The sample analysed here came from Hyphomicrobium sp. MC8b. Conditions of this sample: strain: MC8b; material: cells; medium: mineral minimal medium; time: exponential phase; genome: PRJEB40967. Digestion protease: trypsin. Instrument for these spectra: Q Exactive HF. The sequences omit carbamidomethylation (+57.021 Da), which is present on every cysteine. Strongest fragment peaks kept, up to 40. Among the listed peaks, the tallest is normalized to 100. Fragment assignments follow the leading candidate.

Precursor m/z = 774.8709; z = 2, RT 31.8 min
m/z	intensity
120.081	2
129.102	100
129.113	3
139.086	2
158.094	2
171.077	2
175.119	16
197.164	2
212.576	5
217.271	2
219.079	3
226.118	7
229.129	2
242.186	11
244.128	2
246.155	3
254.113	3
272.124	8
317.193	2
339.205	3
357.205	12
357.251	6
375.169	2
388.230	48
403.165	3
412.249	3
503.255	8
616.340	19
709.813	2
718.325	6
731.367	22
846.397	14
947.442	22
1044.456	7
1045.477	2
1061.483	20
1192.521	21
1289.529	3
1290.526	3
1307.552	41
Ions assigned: y1 +R (175.119), y2 +A (246.155), y3 +A (317.193), y4 +A (388.230), y5 +D (503.255), y6 +L (616.340), y7 +D (731.367), y8 +D (846.397), y9 +T (947.442), y10 +N (1061.483), y11 +M (1192.521), y12 +D (1307.552), y13++ +K (718.325), b2 +LK (242.186), y1-NH3 (158.094), y2-NH3 (229.129), y10-NH3 (1044.456), y12-H2O (1289.529), y12-NH3 (1290.526), y13-NH3++ (709.813), b3-H2O (339.205), int. KD (244.128), int. KDM (375.169), Imm-R (129.113)
Call: LKDMNTDDLDAAAR (50%) or LKDMNTDDIDAAAR (50%)
Mass alone cannot separate the I and L versions.